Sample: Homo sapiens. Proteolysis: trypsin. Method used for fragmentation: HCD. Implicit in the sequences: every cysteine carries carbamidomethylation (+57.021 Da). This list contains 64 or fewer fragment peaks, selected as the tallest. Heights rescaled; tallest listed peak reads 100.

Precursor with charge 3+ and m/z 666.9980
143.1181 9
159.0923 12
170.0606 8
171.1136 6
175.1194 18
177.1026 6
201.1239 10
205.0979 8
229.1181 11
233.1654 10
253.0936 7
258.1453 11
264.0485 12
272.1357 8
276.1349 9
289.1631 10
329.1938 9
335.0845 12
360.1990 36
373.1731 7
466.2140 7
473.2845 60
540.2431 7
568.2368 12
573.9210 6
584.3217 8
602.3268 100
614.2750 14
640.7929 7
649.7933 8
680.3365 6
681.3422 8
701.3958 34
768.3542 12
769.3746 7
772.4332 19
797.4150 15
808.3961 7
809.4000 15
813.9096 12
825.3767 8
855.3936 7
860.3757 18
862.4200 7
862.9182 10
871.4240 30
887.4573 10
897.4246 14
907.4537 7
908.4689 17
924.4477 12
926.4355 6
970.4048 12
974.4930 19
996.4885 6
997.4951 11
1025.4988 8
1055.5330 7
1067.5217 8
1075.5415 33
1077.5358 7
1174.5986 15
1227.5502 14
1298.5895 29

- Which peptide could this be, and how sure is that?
  - SGIDSLDHVTSDAVELANR | near certain, 99%

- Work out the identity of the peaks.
  602.3268: y5 | 473.2845: y4 | 360.1990: y3 | 701.3958: y6 | 1075.5415: y10 | 871.4240: y16++ | 1298.5895: b13 | 772.4332: y7 | 974.4930: y9 | 175.1194: y1 | 1174.5986: y11 | 1227.5502: b12 | 614.2750: b12++ | 813.9096: y15++ | 924.4477: b9 | 258.1453: b3 | 229.1181: internal-ID | 997.4951: a10 | 862.9182: y16-NH3++ | 289.1631: y2 | 887.4573: y8 | 201.1239: internal-SL | 143.1181: internal-GI-CO | 649.7933: b13++ | 1025.4988: b10 | 272.1357: y2-NH3 | 825.3767: b8 | 584.3217: y5-H2O | 862.4200: y16-H2O++ | 373.1731: b4 | 640.7929: b13-H2O++ | 253.0936: internal-DH | 171.1136: internal-GI

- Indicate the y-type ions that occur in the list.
  y1, y2, y3, y4, y5, y6, y7, y8, y9, y10, y11, y15 and y16.

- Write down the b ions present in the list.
  b3, b4, b8, b9, b10, b12 and b13.